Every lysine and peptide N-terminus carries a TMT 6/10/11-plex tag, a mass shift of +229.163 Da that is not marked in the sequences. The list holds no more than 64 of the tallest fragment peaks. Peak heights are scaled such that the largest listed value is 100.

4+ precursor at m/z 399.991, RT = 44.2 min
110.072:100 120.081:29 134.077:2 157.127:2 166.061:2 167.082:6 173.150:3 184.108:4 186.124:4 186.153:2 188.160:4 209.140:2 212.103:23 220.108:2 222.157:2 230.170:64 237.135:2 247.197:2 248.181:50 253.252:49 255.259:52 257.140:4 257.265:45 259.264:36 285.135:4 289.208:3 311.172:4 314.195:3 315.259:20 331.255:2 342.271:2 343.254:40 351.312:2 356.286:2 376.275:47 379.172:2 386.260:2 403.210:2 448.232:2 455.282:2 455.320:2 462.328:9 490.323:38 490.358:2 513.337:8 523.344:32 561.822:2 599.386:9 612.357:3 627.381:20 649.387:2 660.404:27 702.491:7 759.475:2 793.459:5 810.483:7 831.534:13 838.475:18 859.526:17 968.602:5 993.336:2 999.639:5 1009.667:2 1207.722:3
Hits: {"IFHPNVHFK": "99%"}
PTMs: only the fixed ones
Elemental formula: C72[13C]8H119N17[15N]2O15
Explained intensity: 59%
Bonds covered: 7 of 8
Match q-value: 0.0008
Protein match: E2 ubiquitin-conjugating enzyme (KIW84_050762, A0A9D4WMM9)
Organism: Pisum sativum
Fragment matches: 110.072 (H immonium), 120.081 (F immonium), 184.108 (internal PN-CO), 209.140 (internal VH-CO), 212.103 (internal PN), 230.170 (cleaved tag), 237.135 (internal VH), 257.140 (internal FH-CO), 285.135 (internal FH), 311.172 (internal PNV), 314.195 (b(3) 2+), 315.259 (a(1)), 343.254 (b(1)), 376.275 (y(1)), 448.232 (internal HPNV), 462.328 (a(2)), 490.323 (b(2)), 523.344 (y(2)), 599.386 (a(3)), 627.381 (b(3)), 660.404 (y(3)), 759.475 (y(4)), 810.483 (a(5)), 838.475 (b(5))

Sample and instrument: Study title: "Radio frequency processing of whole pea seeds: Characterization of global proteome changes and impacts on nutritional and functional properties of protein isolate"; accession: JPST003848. Derived from Lathyrus oleraceus subsp. oleraceus. Sample details: material: seed protein isolate. enzyme=trypsin. MS instrument: Q Exactive.